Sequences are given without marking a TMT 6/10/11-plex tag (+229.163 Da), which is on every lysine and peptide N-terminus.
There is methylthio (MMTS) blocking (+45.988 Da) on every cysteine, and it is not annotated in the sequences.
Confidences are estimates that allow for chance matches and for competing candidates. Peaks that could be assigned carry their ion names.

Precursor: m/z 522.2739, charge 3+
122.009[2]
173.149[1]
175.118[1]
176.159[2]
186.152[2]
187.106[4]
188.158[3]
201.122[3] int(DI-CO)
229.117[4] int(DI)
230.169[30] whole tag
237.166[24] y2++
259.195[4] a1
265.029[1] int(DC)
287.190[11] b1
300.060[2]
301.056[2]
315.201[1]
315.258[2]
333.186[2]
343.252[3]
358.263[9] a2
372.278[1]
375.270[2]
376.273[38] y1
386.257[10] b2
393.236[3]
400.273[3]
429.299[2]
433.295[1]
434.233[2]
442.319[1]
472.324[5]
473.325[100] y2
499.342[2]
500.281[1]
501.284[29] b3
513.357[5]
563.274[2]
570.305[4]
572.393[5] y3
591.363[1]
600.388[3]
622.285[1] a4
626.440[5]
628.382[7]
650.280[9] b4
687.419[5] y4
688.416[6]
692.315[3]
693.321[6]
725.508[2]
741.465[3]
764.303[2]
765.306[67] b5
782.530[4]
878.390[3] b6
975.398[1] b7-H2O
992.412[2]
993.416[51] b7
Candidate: GVDCDIDVPK (confidence 99%)
Modifications: only the fixed ones | Share of listed intensity explained: 80% | Bond coverage: 9 of 9 | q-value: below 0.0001 | Measured neutral mass: 1563.800 Da | Order not fixed by the main ion series: none
Apparently also in the isolation window: GILLVGPPGTGK, charge 3, m/z 523.00; its peaks: 400.273 [b2]; 433.295 [y2]; 513.357 [b3]; 591.363 [y4]; 626.440 [b4]; 688.416 [y5]; 725.508 [b5]; 782.530 [b6]

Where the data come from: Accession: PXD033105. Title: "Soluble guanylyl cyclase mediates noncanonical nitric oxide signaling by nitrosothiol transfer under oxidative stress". Species in the dataset: Mus musculus and Rattus norvegicus. The proteins had been digested by trypsin. Tandem mass spectra were obtained on Q Exactive HF.